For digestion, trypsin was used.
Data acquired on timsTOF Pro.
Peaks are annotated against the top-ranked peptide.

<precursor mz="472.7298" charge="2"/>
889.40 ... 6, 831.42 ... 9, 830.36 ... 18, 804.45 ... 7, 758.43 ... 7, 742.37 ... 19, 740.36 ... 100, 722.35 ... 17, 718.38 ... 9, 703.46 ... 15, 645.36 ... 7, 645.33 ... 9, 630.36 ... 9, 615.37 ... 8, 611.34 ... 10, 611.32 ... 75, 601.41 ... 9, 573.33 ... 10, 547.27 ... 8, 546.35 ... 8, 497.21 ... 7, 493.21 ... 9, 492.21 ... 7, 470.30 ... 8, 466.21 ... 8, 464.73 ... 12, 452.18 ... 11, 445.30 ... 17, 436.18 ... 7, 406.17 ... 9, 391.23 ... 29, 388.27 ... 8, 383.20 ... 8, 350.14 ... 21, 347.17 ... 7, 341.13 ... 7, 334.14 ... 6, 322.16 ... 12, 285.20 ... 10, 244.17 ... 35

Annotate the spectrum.
244.17 = y2 +PK; 391.23 = y3 +F; 611.32 = y5 +GY; 740.36 = y6 +E; 334.14 = b3 +GFE; 722.35 = y6-H2O

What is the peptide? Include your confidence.
GFEGYFPK
Posterior probability: 0.99
Alternatives: none